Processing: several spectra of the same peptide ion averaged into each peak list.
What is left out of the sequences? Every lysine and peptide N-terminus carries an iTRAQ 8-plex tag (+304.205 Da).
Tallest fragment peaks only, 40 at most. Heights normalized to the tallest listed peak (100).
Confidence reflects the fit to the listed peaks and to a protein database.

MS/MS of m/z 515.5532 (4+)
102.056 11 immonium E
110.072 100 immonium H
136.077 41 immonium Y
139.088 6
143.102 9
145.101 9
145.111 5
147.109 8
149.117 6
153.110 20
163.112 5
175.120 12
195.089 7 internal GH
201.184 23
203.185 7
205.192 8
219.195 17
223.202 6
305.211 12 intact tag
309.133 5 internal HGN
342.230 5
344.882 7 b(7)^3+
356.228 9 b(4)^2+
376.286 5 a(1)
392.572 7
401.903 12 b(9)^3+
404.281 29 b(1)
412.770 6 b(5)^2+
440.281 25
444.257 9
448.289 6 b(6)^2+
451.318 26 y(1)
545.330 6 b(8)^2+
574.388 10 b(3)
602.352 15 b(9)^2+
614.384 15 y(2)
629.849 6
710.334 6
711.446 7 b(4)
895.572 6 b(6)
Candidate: VIGHLAHGNLEYK
Conf.: confident, 99%
PTMs: only the fixed ones
Molecular formula: C80[13C]14H151N25[15N]2O24
Share of listed intensity explained: 63%
Bonds covered: 10 of 12
Protein match: ATP synthase gamma chain (atpG, P0ABA6)
Species: Escherichia coli
Order taken from the database: I2-G3, L10-E11

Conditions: The sample was sourced from Escherichia coli. Fragmented by HCD.